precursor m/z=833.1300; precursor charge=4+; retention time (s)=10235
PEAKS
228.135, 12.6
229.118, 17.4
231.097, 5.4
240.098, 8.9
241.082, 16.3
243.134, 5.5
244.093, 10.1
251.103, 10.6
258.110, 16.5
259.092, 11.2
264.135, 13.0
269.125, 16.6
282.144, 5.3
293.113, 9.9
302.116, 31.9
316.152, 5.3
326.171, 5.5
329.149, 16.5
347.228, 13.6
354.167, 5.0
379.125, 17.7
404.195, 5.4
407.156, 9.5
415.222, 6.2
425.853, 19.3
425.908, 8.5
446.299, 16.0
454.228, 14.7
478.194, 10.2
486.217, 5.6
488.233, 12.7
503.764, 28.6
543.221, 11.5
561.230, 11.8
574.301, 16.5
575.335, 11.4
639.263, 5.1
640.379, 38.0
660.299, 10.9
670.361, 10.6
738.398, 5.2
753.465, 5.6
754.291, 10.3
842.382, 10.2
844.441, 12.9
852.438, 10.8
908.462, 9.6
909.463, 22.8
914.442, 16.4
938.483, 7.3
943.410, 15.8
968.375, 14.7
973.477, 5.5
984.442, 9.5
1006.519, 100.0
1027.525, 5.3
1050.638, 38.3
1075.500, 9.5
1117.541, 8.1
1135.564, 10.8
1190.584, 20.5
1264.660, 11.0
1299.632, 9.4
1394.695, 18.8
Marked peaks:
347.228	y3+ +SIK
446.299	y4+ +V
575.335	y5+ +E
738.398	y6+ +Y
852.438	y7+ +N
909.463	y8+ +G
1006.519	y9+ +P
503.764	y9++
1135.564	y10+ +E
415.222	b4+
1117.541	y10-H2O+
269.125	internal-PGN
316.152	internal-EVS
407.156	internal-NYE
561.230	internal-PGNYE
660.299	internal-PGNYEV
Rank 1: AEITFDDHKN(+0.98)GSC(+57.02)GVSYIAQEPGNYEVSIK (favoured) / AEITFDDHKNGSC(+57.02)GVSYIAQEPGNYEVSIK as its M+1 isotope (outside chance) / AEITFDDHKNGSC(+57.02)GVSYIAQ(+0.98)EPGNYEVSIK (outside chance)
From protein: Filamin-B (FLNB, O75369)
Organism: Homo sapiens
Measured neutral mass: 3328.491 Da

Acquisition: Organism(s): Homo sapiens. Recorded for this sample: material: eutopic endometrial stromal cells; clinical group: control (no endometriosis); method: SILAC spike-in standard, Q Exactive LC-MS/MS. The peptides result from digestion with trypsin. The fragmentation method was HCD.